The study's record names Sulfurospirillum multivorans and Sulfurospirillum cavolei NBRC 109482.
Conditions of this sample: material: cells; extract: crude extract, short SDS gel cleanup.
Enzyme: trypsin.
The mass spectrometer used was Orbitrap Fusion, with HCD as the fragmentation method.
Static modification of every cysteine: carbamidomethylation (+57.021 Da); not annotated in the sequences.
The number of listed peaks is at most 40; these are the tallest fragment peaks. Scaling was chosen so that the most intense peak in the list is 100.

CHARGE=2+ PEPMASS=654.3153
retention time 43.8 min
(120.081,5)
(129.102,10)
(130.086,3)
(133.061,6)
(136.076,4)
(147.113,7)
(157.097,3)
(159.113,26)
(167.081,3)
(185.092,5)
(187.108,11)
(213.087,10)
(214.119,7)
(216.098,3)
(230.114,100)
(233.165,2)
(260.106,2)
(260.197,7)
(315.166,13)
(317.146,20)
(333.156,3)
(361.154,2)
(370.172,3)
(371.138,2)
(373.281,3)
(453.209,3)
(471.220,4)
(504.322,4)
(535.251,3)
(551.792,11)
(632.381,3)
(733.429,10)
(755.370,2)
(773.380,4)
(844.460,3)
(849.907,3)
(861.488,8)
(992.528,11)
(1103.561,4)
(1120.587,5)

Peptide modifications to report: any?
No modifications to list.

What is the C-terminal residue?
Residue: asparagine (N).

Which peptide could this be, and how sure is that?
VNTSSVNAFASPN [99%]

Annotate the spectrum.
immonium F	120.081
y1	133.061
int SP-CO	157.097
int SV-CO	159.113
int SP-H2O	167.081
int SP	185.092
int SV	187.108
y2-NH3	213.087
b2	214.119
int NT	216.098
y2	230.114
b3	315.166
y3	317.146
int NAF	333.156
y4-H2O	370.172
b5-H2O	471.220
y5	535.251
b8-H2O	755.370
b8	773.380

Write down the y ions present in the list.
y1, y2, y3 and y5.

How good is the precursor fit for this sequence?
m/z calculated: 654.3149. Resulting error: +0.5 ppm.

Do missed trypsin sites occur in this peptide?
The peptide contains none.